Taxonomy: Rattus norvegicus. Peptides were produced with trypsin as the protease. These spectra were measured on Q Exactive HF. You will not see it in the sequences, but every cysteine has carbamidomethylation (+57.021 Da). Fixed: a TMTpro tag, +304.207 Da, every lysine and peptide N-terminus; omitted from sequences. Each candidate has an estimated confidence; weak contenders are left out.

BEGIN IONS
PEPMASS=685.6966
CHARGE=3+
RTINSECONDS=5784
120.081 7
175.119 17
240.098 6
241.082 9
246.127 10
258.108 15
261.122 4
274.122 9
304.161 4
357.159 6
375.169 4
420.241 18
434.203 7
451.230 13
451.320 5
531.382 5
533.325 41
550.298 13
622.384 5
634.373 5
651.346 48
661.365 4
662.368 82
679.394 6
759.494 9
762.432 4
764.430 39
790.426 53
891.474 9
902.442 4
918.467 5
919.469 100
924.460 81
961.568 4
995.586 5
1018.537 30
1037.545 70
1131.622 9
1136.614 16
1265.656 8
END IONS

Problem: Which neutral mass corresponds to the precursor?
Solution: It comes to 2054.068 Da, via (m/z − 1.00728) × 3.

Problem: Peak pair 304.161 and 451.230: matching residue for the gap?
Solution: Measured gap 147.069 versus residue mass 147.068: a match to phenylalanine (F).

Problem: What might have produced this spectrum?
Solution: {"DLEQEVLCITVFER": "almost certain, 99%"}

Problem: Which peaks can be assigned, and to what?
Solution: 175.119 [y1], 304.161 [y2], 451.230 [y3], 550.298 [y4], 651.346 [y5], 764.430 [y6], 924.460 [y7], 1037.545 [y8], 1136.614 [y9], 1265.656 [y10], 420.241 [b1], 533.325 [b2], 662.368 [b3], 790.426 [b4], 919.469 [b5], 1018.537 [b6], 1131.622 [b7], 434.203 [y3-NH3], 902.442 [b5-NH3], 634.373 [a3], 762.432 [a4], 891.474 [a5], 240.098 [int. EQ-H2O], 246.127 [int. LC-CO], 258.108 [int. EQ], 274.122 [int. LC], 357.159 [int. CIT-H2O], 375.169 [int. CIT], 120.081 [imm(F)]

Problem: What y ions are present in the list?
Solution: y1, y2, y3, y4, y5, y6, y7, y8, y9 and y10.

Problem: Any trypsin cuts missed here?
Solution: Missed cleavages: none.